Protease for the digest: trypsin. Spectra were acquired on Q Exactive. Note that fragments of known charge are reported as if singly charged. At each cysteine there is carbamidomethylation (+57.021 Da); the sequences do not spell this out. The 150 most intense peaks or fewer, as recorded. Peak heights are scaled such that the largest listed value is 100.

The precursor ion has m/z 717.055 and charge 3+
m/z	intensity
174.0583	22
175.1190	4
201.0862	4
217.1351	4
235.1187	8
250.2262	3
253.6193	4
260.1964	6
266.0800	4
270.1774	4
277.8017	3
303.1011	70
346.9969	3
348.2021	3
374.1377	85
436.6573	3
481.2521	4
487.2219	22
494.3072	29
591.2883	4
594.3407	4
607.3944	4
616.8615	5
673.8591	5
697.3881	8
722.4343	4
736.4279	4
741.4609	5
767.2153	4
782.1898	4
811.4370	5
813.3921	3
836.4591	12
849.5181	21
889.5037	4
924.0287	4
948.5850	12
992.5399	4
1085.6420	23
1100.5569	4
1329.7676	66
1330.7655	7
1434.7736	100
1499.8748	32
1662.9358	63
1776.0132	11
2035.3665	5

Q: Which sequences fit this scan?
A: [Acetyl]-MEALYGLPFHVLEIPHLK (very strong)

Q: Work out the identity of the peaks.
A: 174.06 (b(1)+), 201.09 (int EA), 235.12 (int PH), 260.20 (y(2)+), 303.10 (b(2)+), 348.20 (int IPH), 374.14 (b(3)+), 481.25 (int PFHV), 487.22 (b(4)+), 494.31 (y(4)+), 594.34 (int PFHVL), 607.39 (y(5)+), 616.86 (y(10)++), 736.43 (y(6)+), 849.52 (y(7)+), 924.03 (y(16)++), 948.59 (y(8)+), 1085.64 (y(9)+), 1329.77 (y(11)+), 1330.77 (y(11)+ iso1), 1499.87 (y(13)+), 1662.94 (y(14)+), 1776.01 (y(15)+)

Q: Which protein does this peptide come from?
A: Oligosaccharyltransferase complex subunit (NEMVEDRAFT_v1g203710, A7RXS0), residues 1 to 18.

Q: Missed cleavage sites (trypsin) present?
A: No.

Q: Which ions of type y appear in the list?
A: y2, y4, y5, y6, y7, y8, y9, y10, y11, y13, y14, y15 and y16.

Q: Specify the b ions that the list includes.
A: b1, b2, b3 and b4.